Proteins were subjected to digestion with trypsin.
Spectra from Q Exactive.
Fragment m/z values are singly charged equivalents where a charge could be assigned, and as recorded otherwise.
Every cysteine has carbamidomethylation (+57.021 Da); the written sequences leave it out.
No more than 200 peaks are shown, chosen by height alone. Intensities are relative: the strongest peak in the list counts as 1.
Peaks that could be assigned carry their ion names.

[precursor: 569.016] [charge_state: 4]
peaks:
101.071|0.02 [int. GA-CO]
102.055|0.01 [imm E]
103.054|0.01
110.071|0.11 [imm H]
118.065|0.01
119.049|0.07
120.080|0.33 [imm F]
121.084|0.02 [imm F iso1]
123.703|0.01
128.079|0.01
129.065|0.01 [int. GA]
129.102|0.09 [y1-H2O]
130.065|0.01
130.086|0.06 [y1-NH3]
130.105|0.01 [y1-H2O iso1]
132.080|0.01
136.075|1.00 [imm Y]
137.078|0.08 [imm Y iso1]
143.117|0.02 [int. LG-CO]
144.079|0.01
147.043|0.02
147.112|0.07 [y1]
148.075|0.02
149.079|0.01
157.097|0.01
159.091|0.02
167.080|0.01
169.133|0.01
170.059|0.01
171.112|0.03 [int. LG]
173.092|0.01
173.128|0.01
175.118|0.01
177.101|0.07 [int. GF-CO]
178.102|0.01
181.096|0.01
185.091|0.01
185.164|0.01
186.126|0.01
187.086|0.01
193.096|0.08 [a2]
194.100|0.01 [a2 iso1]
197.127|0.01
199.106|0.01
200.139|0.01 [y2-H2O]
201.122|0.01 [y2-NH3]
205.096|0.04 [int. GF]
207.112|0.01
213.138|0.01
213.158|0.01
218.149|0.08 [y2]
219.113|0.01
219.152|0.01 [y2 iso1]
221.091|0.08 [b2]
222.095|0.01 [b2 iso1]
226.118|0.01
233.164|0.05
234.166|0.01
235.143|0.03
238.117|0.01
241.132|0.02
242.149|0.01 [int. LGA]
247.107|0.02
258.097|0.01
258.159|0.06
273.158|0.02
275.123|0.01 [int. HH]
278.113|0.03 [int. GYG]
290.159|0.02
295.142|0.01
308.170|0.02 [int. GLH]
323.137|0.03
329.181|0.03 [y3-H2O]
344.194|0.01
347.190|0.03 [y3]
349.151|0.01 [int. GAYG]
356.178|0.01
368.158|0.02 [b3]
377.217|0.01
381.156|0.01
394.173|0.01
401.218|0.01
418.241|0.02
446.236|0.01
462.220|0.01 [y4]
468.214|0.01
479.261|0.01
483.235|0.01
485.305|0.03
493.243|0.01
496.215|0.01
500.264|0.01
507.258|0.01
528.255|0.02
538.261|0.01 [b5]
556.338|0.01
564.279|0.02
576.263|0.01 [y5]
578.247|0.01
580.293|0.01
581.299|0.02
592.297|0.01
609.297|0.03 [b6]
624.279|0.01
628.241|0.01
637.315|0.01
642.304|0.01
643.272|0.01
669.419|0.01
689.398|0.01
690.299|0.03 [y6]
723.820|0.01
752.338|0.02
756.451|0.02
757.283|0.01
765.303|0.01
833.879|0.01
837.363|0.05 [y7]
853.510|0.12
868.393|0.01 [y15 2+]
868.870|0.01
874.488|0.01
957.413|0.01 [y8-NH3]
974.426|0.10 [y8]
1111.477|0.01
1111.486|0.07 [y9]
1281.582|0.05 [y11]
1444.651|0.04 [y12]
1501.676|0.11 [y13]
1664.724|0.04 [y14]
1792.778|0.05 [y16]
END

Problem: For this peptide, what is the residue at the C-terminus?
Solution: Lysine (K)

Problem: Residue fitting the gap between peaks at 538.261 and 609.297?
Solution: The observed gap, 71.036, agrees with the residue mass of alanine (A), 71.037.

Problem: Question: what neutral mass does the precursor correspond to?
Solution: Mass (neutral) 2272.035 Da, computed as (m/z − 1.00728) × 4.

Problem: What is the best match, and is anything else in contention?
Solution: {"YGFLGAYGYGLHHFNNDEAK": "almost certain, 99%"}

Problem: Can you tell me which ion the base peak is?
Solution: The signal at m/z 136.075 is annotated imm Y: the immonium ion of tyrosine.

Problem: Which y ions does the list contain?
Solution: y1, y2, y3, y4, y5, y6, y7, y8, y9, y11, y12, y13, y14, y15 and y16.